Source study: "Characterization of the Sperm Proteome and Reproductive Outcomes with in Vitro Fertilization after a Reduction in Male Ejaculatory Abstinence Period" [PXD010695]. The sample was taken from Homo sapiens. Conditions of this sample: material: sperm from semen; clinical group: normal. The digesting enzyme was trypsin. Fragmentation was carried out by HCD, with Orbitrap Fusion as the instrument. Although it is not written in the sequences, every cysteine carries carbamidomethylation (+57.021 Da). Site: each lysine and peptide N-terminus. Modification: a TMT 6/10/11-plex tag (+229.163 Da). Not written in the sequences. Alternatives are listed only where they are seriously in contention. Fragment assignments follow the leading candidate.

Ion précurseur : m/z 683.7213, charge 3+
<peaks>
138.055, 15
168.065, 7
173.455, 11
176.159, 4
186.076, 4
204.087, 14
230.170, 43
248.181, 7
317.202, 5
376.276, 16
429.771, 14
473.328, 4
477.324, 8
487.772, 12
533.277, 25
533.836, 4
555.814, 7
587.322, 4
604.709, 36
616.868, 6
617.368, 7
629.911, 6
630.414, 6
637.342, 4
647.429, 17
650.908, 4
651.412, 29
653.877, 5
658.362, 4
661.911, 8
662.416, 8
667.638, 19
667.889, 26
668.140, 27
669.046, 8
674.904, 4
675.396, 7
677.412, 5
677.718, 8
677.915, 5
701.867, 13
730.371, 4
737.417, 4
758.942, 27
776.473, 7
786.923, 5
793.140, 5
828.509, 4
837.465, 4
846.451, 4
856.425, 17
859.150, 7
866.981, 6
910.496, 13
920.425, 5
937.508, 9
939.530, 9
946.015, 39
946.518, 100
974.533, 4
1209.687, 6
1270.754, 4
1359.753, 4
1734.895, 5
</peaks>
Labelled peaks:
376.28	y1
477.32	y2
647.43	y4
776.47	y5
939.53	y6
677.41	y8(2+)
758.94	y9(2+)
866.98	y11(2+)
317.20	b1
533.28	b3
555.81	b6(2+)
637.34	b7(2+)
701.87	b8(2+)
730.37	b9(2+)
786.92	b10(2+)
677.72	prec-18(3+)
230.17	intact tag
677.92	y8(2+) isotope
Call: STDYGKYEGLTK
Reliability: 99%
PTMs: only the fixed ones
Chemical formula: C84[13C]12H152N17[15N]3O28
Calculated mass: 2048.1399 Da
Mass error: +1.1 ppm
Cleavages seen: 9 of 11
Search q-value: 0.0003
Source protein: Exocyst complex component 1 (EXOC1, Q9NV70)